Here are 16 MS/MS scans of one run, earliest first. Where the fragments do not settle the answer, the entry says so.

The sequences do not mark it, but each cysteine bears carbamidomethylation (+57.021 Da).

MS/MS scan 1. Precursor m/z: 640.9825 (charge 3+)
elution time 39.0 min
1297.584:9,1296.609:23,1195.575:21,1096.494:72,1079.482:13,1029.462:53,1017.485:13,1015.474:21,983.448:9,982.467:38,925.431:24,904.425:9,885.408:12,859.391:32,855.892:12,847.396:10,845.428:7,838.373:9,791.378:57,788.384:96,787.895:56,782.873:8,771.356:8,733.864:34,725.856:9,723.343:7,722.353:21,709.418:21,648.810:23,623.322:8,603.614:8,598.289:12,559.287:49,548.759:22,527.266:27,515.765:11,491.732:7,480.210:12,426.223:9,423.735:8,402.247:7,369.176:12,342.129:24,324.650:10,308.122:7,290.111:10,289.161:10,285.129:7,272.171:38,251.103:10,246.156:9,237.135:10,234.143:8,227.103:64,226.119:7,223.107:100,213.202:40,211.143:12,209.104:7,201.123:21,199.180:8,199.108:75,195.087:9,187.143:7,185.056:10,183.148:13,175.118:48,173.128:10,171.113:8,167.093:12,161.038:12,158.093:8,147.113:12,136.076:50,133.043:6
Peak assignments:
158.093	y1-NH3+
175.118	y1+
183.148	a2+
211.143	b2+
289.161	y2+
342.129	internal PEN(+0.98)
426.223	y3+
491.732	y8++
527.266	y4+
548.759	y9++
598.289	y10++
648.810	y11++
733.864	y13++
771.356	y6-NH3+
782.873	y14-NH3++
788.384	y6+
791.378	y14++
847.396	y15-NH3++
855.892	y15++
904.425	y16++
925.431	y7+
982.467	y8+
1079.482	y9-NH3+
1096.494	y9+
1195.575	y10+
1296.609	y11+
Best match: IPEN(+0.98)GITVNGHFNTHNR
Confidence in the match: almost certain, 99%
Close rivals: none
Residues the ladder does not order: G5-I6, F12-N13

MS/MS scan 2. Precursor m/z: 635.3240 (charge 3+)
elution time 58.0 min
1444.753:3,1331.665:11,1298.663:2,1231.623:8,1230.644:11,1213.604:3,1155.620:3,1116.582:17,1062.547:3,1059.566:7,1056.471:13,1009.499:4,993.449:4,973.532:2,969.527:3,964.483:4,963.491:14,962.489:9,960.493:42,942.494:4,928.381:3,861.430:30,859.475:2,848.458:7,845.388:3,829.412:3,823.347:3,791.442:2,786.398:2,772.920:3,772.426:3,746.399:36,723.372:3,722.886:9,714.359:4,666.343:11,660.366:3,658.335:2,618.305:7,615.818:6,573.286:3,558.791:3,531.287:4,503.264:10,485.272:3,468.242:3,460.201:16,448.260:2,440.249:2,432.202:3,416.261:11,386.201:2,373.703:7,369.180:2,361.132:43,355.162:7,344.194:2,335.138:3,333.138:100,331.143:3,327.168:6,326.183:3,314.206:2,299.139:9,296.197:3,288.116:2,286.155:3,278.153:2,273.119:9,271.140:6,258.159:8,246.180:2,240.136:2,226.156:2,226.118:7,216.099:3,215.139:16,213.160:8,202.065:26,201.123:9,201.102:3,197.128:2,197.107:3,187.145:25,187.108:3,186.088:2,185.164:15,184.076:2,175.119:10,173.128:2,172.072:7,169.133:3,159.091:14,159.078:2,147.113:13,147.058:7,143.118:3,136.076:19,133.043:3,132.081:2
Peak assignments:
133.043	immonium C(cam)
147.058	a1+
147.113	y1+
159.091	immonium W
172.072	internal NG
185.164	internal VL-CO
187.145	internal LT-CO
197.128	internal LT-H2O
213.160	internal VL
215.139	internal LT
216.099	internal TN
246.180	y2+
258.159	internal WV-CO
271.140	internal NGV
273.119	internal TNG
286.155	internal WV
296.197	internal VLT-H2O
314.206	internal VLT
333.138	a2+
361.132	b2+
373.703	y6++
386.201	internal LTNG
432.202	a3+
460.201	b3+
503.264	y4+
558.791	y10++
573.286	b4+
615.818	y11++
666.343	y12++
714.359	y13-NH3++
722.886	y13++
746.399	y6+
772.426	y14++
845.388	b7+
861.430	y7+
942.494	y8-H2O+
960.493	y8+
1059.566	y9+
1116.582	y10+
1213.604	y11-NH3+
1230.644	y11+
1331.665	y12+
1444.753	y13+
Best match: (+43.01)-MWVLTNGVVDSRPCVK
Confidence in the match: highly likely, 85%
Close rivals: none
Residues the ladder does not order: M1-W2, S11-R12, P13-C14

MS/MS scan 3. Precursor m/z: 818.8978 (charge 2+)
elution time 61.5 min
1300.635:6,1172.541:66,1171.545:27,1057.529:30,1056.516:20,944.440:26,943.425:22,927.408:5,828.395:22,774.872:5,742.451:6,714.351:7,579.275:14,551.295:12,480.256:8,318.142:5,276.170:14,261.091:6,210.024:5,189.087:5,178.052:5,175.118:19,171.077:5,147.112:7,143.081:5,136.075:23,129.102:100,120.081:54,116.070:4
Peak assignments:
120.081	immonium F
136.075	immonium Y
143.081	internal AA
171.077	b2-H2O+
175.118	y1+
189.087	b2+
276.170	internal FK
318.142	b3-H2O+
480.256	y4+
551.295	y5+
579.275	b5+
714.351	y6+
828.395	y7+
943.425	y8+
1056.516	y9+
1171.545	y10+
1172.541	y10+ isotope
Best match: STFKDIDNYAASFR with an M+2 precursor
Confidence in the match: almost certain, 99%
Close rivals: none
Residues the ladder does not order: S1-T2, F3-K4, A11-F13

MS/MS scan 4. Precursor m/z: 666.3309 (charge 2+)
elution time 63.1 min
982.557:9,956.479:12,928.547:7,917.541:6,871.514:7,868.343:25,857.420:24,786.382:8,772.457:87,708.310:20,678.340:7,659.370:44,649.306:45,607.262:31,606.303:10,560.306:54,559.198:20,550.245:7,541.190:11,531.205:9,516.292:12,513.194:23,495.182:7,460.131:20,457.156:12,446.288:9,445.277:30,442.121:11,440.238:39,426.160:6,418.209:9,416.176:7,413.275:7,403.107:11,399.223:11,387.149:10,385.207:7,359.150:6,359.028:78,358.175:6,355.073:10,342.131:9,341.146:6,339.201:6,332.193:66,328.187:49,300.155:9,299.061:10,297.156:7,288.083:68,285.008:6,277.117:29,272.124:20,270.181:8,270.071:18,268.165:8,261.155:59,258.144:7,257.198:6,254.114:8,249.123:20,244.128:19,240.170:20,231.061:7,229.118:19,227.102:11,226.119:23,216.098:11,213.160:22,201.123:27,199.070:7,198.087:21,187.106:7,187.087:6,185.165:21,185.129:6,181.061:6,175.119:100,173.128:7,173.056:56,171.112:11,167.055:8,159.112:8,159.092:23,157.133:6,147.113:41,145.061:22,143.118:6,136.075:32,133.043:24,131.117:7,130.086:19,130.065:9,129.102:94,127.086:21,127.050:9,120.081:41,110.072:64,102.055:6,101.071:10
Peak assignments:
129.102	y1-H2O+
130.086	y1-NH3+
145.061	a2+
147.113	y1+
173.056	b2+
244.128	y2-NH3+
261.155	y2+
270.071	b3-H2O+
270.181	internal GVI
272.124	internal DGV
288.083	b3+
300.155	internal DIA
328.187	internal IVD
332.193	y3+
385.207	internal DGVI
387.149	internal DDGV
399.223	internal VDIA
403.107	b4+
442.121	b5-H2O+
445.277	y4+
460.131	b5+
531.205	a6+
541.190	b6-H2O+
559.198	b6+
560.306	y5+
659.370	y6+
772.457	y7+
928.547	y9+
Best match: DGDDGVIVDIANK with an M+1 precursor
Confidence in the match: almost certain, 99%
Close rivals: none
Residues the ladder does not order: D1-G2

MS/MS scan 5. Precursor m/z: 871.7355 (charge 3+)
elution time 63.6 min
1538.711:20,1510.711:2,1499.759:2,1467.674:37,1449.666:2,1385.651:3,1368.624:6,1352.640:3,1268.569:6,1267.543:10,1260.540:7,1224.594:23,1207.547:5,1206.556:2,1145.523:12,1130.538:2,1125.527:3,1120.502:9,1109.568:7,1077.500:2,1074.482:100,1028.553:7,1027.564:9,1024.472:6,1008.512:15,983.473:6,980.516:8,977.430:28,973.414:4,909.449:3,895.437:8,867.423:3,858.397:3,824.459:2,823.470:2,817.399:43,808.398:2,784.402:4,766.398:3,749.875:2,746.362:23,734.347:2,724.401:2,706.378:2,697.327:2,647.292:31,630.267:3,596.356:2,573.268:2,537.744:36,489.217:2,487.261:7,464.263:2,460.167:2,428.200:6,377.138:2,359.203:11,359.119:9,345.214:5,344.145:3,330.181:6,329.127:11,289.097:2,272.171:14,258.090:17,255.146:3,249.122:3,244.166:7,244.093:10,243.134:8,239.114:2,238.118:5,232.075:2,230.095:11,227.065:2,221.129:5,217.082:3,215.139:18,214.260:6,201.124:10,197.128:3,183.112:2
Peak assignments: none made
Best match: no confident match

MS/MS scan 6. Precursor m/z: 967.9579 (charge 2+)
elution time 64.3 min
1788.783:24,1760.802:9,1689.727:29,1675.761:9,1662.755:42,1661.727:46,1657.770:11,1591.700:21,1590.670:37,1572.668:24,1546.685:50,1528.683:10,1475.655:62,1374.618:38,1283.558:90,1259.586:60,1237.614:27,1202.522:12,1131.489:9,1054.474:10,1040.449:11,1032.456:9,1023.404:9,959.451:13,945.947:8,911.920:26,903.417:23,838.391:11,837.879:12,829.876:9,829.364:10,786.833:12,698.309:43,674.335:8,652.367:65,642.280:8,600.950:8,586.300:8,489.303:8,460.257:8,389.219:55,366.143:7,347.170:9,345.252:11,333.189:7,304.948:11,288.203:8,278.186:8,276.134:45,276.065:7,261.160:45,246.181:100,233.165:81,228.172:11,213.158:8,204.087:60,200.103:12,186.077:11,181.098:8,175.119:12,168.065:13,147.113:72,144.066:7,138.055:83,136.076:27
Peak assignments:
136.076	immonium Y
147.113	y1+
200.103	internal QA
228.172	y2-H2O+
233.165	a2+
246.181	y2+
261.160	b2+
276.134	internal FQ
345.252	y3+
347.170	internal FQA
389.219	b3+
460.257	b4+
489.303	y5+
652.367	y6+
829.364	y16-NH3++
837.879	y16++
903.417	y8+
959.451	precursor-NH3++
1032.456	y9+
1259.586	y12+
1283.558	b12+
1374.618	y13+
1475.655	y14+
1528.683	y15-H2O+
1546.685	y15+
1572.668	b15-H2O+
1590.670	b15+
1689.727	b16+
1760.802	a17+
1788.783	b17+
Best match: IFQATDGGIENDYGSVVK with a sodium ion in place of a proton (+21.982 Da); the site is not settled
Confidence in the match: highly likely, 90%
Close rivals: none

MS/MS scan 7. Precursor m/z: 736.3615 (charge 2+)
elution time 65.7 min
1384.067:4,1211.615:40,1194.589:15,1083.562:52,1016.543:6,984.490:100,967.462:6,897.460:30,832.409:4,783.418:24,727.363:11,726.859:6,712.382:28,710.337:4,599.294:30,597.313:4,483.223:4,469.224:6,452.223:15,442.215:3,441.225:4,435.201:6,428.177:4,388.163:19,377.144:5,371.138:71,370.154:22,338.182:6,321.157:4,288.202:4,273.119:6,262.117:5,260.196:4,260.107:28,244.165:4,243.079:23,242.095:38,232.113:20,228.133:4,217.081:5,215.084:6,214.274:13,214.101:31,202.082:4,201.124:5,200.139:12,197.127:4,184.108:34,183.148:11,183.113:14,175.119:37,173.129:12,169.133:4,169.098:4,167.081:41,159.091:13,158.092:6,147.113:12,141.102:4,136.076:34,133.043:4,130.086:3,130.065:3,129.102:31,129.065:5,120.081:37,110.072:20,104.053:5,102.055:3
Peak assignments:
104.053	immonium M
120.081	immonium F
136.076	immonium Y
158.092	y1-NH3+
175.119	y1+
200.139	internal QV-CO
202.082	internal SN
228.133	internal QV
232.113	a2+
242.095	b2-H2O+
243.079	b2-NH3+
260.107	b2+
262.117	internal FN
273.119	internal SNA
321.157	y2-NH3+
338.182	y2+
370.154	b3-H2O+
371.138	b3-NH3+
388.163	b3+
435.201	y3-NH3+
452.223	y3+
469.224	b4-H2O+
597.313	y10-H2O++
599.294	y4+
712.382	y5+
726.859	precursor-H2O++
727.363	precursor-H2O++ isotope
783.418	y6+
897.460	y7+
967.462	y8-NH3+
984.490	y8+
1083.562	y9+
1194.589	y10-NH3+
1211.615	y10+
Best match: QMQVSNALFNYR with an M+1 precursor
Confidence in the match: almost certain, 99%
Close rivals: none
Residues the ladder does not order: Q1-M2

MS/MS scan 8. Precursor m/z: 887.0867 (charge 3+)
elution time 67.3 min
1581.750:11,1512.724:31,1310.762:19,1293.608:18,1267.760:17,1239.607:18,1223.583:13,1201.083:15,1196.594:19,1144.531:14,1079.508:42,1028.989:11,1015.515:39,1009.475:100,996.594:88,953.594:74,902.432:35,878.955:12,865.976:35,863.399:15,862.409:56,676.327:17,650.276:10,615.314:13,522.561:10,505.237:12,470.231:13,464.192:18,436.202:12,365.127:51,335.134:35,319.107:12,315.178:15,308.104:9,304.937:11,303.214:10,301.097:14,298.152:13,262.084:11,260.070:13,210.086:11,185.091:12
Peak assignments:
303.214	y2+
335.134	b3+
505.237	y7++
676.327	y5+
862.409	y6+
1009.475	y7+
1293.608	y10+
Best match: NGYENSDGKISSLGNIFWDEEKR with an M+1 precursor
Confidence in the match: highly likely, 85%
Close rivals: none
Residues the ladder does not order: N1-Y3, E4-L13, G14-I16, D19-E21, K22-R23

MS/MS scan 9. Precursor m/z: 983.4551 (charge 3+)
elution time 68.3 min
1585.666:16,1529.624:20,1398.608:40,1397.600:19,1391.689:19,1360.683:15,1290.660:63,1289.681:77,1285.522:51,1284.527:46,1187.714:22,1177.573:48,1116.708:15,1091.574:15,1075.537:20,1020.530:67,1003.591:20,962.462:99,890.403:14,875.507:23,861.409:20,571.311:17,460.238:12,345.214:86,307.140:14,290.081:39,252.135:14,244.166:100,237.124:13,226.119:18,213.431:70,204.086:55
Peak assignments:
345.214	y3+
460.238	y4+
861.409	y7+
962.462	y8+
1075.537	y9+
1284.527	b10+
1285.522	b10+ isotope
1360.683	y12+
1397.600	b11+
1398.608	b11+ isotope
1585.666	b13+
Best match: VTYTCEHTYELMGPSTITCIQDPTK with an M+3 precursor
Confidence in the match: highly likely, 90%
Close rivals: none
Residues the ladder does not order: V1-E10, M12-G13, P14-T16, C19-Q21, P23-K25

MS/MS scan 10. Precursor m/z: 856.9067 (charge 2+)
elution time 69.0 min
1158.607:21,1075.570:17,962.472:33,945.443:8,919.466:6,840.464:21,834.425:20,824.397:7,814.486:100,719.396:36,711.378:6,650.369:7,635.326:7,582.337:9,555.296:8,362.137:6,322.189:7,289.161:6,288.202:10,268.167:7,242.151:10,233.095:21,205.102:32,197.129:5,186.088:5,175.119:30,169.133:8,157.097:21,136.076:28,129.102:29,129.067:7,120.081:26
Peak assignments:
120.081	immonium F
175.119	y1+
205.102	a2+
233.095	b2+
242.151	internal IQ
322.189	y2+
362.137	b3+
582.337	y4+
719.396	y5+
824.397	precursor-CH4SO++
834.425	y6+
962.472	y7+
1075.570	y8+
1158.607	y9-CH4SO+
Best match: TMEQM(+15.99)IQDHFLFR with an M+1 precursor
Confidence in the match: almost certain, 99%
Close rivals: none
Residues the ladder does not order: T1-M2, Q4-M5, F10-L11

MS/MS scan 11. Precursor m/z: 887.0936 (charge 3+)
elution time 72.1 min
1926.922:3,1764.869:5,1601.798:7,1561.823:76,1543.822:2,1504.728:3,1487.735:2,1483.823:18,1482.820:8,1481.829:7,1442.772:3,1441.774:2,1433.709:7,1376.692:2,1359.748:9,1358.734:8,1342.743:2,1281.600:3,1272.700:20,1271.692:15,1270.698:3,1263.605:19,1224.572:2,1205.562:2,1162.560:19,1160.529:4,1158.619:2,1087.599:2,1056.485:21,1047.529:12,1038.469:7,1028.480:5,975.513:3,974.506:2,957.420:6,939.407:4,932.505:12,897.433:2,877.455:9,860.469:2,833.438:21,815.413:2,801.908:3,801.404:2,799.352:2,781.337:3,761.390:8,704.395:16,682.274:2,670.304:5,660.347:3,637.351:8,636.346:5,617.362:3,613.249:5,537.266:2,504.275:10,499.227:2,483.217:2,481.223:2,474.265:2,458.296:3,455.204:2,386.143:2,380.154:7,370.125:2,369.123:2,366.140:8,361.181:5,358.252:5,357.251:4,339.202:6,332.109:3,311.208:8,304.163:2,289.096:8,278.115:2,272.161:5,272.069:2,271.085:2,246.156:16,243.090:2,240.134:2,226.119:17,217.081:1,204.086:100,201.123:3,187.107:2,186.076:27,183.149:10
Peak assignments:
226.119	internal PAG
240.134	b2-H2O+
272.161	internal GLT
304.163	y2+
332.109	internal TDD
339.202	internal PAGL
504.275	y4+
613.249	internal PVGEDD
617.362	y5+
704.395	y6+
801.404	y15++
801.908	y15++ isotope
833.438	y7+
932.505	y8+
939.407	b9-H2O+
957.420	b9+
1038.469	b10-H2O+
1047.529	y9+
1056.485	b10+
1162.560	y10+
1224.572	b12+
1263.605	y11+
1281.600	b13+
1376.692	y12+
1433.709	y13+
1487.735	y14-NH3+
1601.798	y15+
Best match: KEPVGEDDSVPAGLTDDVESITVER with an M+2 precursor
Confidence in the match: highly likely, 90%
Close rivals: none
Residues the ladder does not order: K1-S9, P11-A12, T22-V23, E24-R25

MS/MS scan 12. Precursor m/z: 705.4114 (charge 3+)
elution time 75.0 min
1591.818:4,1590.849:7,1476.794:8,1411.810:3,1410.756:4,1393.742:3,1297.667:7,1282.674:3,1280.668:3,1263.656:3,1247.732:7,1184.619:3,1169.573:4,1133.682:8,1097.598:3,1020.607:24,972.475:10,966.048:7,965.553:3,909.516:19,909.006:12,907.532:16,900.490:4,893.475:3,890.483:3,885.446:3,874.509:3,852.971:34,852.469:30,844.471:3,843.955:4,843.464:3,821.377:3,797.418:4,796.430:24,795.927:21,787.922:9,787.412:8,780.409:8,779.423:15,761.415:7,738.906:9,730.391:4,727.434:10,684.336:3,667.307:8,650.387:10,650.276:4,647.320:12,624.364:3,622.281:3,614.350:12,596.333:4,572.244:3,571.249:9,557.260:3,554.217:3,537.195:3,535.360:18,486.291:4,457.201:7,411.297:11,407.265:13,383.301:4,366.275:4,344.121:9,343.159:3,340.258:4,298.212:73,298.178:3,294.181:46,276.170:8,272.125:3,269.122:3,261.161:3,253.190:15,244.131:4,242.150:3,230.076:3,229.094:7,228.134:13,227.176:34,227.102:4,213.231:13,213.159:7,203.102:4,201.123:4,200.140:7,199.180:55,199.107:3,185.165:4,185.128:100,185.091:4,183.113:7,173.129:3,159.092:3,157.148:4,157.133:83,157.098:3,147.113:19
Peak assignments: none made
Best match: unknown

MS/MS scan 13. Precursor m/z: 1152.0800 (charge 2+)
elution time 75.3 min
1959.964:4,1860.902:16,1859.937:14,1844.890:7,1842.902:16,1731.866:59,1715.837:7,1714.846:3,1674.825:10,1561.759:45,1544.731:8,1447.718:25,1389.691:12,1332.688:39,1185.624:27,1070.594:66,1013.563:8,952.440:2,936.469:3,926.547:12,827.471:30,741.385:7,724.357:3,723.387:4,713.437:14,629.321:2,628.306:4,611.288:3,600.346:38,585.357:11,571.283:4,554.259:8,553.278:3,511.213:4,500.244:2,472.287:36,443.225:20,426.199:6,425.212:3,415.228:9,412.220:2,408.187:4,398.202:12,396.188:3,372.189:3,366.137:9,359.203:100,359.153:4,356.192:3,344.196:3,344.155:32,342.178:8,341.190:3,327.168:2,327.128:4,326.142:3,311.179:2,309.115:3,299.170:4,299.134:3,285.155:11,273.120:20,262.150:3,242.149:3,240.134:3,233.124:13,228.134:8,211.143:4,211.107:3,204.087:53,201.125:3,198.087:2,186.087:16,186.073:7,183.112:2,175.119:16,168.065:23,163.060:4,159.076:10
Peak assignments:
159.076	b2+
175.119	y1+
186.087	internal GQ
198.087	b3-H2O+
211.143	internal LP
228.134	internal QV
242.149	internal IQ
262.150	y2+
273.120	internal SGQ
285.155	internal GQV
299.170	internal QGL
326.142	b4-H2O+
327.128	b4-NH3+
341.190	y3-H2O+
342.178	y3-NH3+
344.155	b4+
356.192	internal QVQ
359.153	internal DGSV
359.203	y3+
372.189	internal SGQV
415.228	a5+
425.212	b5-H2O+
426.199	b5-NH3+
443.225	b5+
472.287	y4+
553.278	b6-H2O+
554.259	b6-NH3+
571.283	b6+
600.346	y5+
628.306	b7+
713.437	y6+
723.387	b8-H2O+
724.357	y13++
741.385	b8+
827.471	y7+
926.547	y8+
952.440	b10-H2O+
1013.563	y9+
1070.594	y10+
1185.624	y11+
1332.688	y12+
1447.718	y13+
1544.731	y14-NH3+
1561.759	y14+
1674.825	y15+
1714.846	y16-NH3+
1715.837	y16-NH3+ isotope
1731.866	y16+
1842.902	y17-NH3+
1859.937	y17+
Best match: ASGQVQGLNDFDGSVNIQLPSR with an M+1 precursor
Confidence in the match: almost certain, 99%
Close rivals: none
Residues the ladder does not order: A1-S2, G3-Q4

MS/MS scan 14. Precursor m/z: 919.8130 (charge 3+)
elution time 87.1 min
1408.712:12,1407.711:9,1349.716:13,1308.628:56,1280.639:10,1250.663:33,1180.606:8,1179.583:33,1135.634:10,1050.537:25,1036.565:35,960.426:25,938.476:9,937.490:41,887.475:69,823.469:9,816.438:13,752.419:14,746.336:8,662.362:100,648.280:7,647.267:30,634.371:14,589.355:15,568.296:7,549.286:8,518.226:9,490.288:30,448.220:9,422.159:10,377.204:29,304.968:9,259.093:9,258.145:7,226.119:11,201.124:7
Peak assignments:
226.119	internal PGA
258.145	y2-H2O+
259.093	internal EE
377.204	y3+
422.159	internal YEE
448.220	internal VNAY
490.288	y4+
518.226	internal PGAYE
589.355	y5+
634.371	a6+
647.267	internal PGAYEE
662.362	b6+
752.419	y6+
816.438	b8+
887.475	b9+
937.490	y8+
1036.565	y9+
1050.537	b10+
1135.634	y10+
1179.583	b11+
1250.663	y11+
1308.628	b12+
1349.716	y12+
Best match: RTGAYLPGAYEEVVDVVNAYVLTEK with an M+1 precursor
Confidence in the match: almost certain, 99%
Close rivals: none
Residues the ladder does not order: R1-L6, P7-G8, N18-A19, T23-K25

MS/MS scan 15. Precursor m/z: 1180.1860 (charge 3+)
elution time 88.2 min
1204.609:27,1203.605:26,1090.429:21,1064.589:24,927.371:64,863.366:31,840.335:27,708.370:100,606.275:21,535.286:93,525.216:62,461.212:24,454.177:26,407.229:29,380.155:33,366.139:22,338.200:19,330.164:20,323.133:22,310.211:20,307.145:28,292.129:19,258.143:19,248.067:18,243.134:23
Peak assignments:
258.143	b3+
307.145	y2+
454.177	y3+
525.216	y4+
840.335	y6+
863.366	y7-CH4SO+
927.371	y7+
1090.429	y8+
Best match: VTGSCLDFIDEFAKELGGQN(+0.98)TYYSWEAM(+15.99)CK with an M+2 precursor
Confidence in the match: less likely, 35%
Close rivals: VTGSCLDFIDEFAKELGGQNTYYSWEAM(+15.99)CK with an M+3 precursor [less likely, 10%]; VTGSCLDFIDEFAKELGGQ(+0.98)NTYYSWEAM(+15.99)CK with an M+2 precursor [less likely, 10%]

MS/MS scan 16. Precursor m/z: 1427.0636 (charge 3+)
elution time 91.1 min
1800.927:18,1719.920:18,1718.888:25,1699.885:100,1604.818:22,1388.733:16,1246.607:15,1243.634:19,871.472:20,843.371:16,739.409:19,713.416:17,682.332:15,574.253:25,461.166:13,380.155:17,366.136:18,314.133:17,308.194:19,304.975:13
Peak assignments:
314.133	internal PTD
461.166	internal PTDM(+15.99)
574.253	internal PTDM(+15.99)L
713.416	y6+
1246.607	b11+
1388.733	y12+
1699.885	y15+
1800.927	y16+
Best match: LGWKPDAYSDLASLSLPTDM(+15.99)LWTPDVEQLFSANELLPK with an M+2 precursor
Confidence in the match: about even, 50%
Close rivals: LGWKPDAYSDLASLSLPTDMLW(+15.99)TPDVEQLFSANELLPK with an M+2 precursor [less likely, 5%]

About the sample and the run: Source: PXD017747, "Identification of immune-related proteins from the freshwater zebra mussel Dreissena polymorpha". Origin (species): Dreissena polymorpha. enzyme=trypsin. Data acquired on Q Exactive HF.